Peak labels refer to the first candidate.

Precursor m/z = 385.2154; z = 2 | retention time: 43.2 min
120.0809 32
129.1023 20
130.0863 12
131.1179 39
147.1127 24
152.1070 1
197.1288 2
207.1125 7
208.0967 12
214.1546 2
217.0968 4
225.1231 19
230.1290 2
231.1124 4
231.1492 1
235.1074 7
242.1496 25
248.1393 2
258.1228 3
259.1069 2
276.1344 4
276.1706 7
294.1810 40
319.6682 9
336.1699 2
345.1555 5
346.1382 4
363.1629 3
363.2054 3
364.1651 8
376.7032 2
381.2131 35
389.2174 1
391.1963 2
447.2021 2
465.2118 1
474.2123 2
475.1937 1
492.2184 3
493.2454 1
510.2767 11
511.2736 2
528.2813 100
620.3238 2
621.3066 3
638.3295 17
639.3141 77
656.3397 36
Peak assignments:
y1 +K	147.11
y2 +F	294.18
y3 +S	381.21
y4 +F	528.28
y5 +Q	656.34
b2 +LQ	242.15
b3 +F	389.22
y1-H2O	129.10
y1-NH3	130.09
y2-H2O	276.17
y3-H2O	363.21
y5-H2O	638.33
y5-NH3	639.31
y5-H2O^2+	319.67
b2-NH3	225.12
a2	214.15
prec-NH3^2+	376.70
int FS-CO	207.11
int FS-H2O	217.10
int FS	235.11
int QF-CO	248.14
int QF	276.13
int QFS-H2O	345.16
int QFS	363.16
imm. F	120.08
Peptide call: LQFSFK
Confidence: almost certain
Not ruled out: none
Monoisotopic mass: 768.4170 Da | Mass error: -1.0 ppm | Matched intensity: 82% | Order not fixed by the main ion series: none

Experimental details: Species: Homo sapiens. Digestion of the proteins employed trypsin. Fragmentation type: HCD.